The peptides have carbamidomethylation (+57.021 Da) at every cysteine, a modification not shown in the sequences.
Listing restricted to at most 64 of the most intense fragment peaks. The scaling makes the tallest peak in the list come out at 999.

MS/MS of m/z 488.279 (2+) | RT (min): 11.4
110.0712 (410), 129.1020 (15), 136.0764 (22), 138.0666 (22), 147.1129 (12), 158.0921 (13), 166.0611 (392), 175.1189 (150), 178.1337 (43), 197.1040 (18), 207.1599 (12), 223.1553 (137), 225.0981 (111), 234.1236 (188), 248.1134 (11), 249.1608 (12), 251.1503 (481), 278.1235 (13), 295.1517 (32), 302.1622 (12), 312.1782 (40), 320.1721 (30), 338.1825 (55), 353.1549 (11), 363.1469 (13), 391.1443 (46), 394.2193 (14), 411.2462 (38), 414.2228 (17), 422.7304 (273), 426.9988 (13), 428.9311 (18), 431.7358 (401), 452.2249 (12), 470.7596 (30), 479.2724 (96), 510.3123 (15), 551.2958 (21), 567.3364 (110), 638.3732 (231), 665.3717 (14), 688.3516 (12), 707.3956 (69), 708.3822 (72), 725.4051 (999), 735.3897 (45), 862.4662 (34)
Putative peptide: IHSAGVVHR (prob. 0.99)
Modifications: none; Formula: C42H70N16O11; Calculated mass: 974.5410 Da; Intensity explained: 79%; Bond coverage: 8 of 8; Taxon: Homo sapiens; Precursor neutral mass: 974.543 Da; Termini: one end was not made by the enzyme; Residues whose order the peaks leave open: none
Fragment matches:
110.0712 410 imm. H
129.1020 15 ?
136.0764 22 ?
138.0666 22 ?
147.1129 12 ?
158.0921 13 y1-17
166.0611 392 ?
175.1189 150 y1
178.1337 43 ?
197.1040 18 HS-28 internal
207.1599 12 ?
223.1553 137 a2
225.0981 111 HS internal
234.1236 188 ?
248.1134 11 ?
249.1608 12 ?
251.1503 481 b2
278.1235 13 ?
295.1517 32 y2-17
302.1622 12 ?
312.1782 40 y2
320.1721 30 b3-18
338.1825 55 b3
353.1549 11 HSAG internal
363.1469 13 ?
391.1443 46 ?
394.2193 14 y3-17
411.2462 38 y3
414.2228 17 ?
422.7304 273 y8-18^2
426.9988 13 ?
428.9311 18 ?
431.7358 401 y8^2
452.2249 12 ?
470.7596 30 ?
479.2724 96 p-18^2
510.3123 15 y4
551.2958 21 ?
567.3364 110 y5
638.3732 231 y6
665.3717 14 ?
688.3516 12 ?
707.3956 69 y7-18
708.3822 72 y7-17
725.4051 999 y7
735.3897 45 ?
862.4662 34 y8

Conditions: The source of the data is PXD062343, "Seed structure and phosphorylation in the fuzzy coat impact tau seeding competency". Organism(s): Homo sapiens. Conditions of this sample: treatment: GSK3 beta + SAPK4 (MAPK13) + CK1 delta kinases. Enzyme: trypsin. Spectra were acquired by HCD fragmentation; the instrument was Orbitrap Exploris 480.